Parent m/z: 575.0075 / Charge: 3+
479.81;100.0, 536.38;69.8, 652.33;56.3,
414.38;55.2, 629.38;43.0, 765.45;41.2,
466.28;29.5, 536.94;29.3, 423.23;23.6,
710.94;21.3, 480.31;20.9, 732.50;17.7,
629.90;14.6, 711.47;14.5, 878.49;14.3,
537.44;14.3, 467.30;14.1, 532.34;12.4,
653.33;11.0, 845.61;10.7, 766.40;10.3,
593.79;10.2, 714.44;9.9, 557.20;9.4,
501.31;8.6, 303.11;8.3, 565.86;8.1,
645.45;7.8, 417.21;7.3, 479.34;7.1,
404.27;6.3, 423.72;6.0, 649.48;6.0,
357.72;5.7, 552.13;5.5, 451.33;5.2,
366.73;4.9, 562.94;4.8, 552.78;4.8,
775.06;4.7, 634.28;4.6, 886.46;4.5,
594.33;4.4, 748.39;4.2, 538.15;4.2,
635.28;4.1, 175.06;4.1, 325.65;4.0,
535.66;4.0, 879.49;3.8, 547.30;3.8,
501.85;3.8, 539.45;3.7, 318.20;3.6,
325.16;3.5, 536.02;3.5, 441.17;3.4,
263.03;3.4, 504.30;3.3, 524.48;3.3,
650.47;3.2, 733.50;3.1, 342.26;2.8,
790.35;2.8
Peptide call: (+304.21)-GAVLSLLLDAYQR, 99%
Modifications: a TMTpro tag on the N-terminus
Elemental formula: C72[13C]7H132N18[15N]2O22
Calculated monoisotopic mass: 1722.0001 Da
Precursor mass error: +0.4 ppm
Explained intensity: 69%
Backbone bonds with an ion: 10 of 12
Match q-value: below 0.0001
Measured neutral mass: 1722.001 Da
Stretches of unproven order: G1-V3
Explained peaks:
y1+ 175.06
y2+ 303.11
b6-H2O++ 414.38
b6++ 423.23
y3+ 466.28
b7++ 479.81
a3+ 504.30
b3+ 532.34
b8++ 536.38
b9++ 593.79
b10++ 629.38
y5-H2O+ 634.28
b4+ 645.45
y5+ 652.33
y5+ isotope 653.33
b11++ 710.94
b5-H2O+ 714.44
b5+ 732.50
b5+ isotope 733.50
y6-NH3+ 748.39
y6+ 765.45
y6+ isotope 766.40
b12++ 775.06
b6+ 845.61
y7+ 878.49
y7+ isotope 879.49

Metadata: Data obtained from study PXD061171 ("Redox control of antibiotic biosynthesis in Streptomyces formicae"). Source species: Streptomyces formicae. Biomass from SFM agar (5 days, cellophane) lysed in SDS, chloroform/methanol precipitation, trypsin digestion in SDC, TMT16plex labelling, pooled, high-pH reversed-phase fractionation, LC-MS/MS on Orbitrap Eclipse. The sample: material: whole-cell biomass; medium: SFM agar; time: 5 days growth. Digested with trypsin. Spectra were recorded on Orbitrap Eclipse using CID fragmentation. Fragment masses are of low resolution, good to about 0.5 m/z.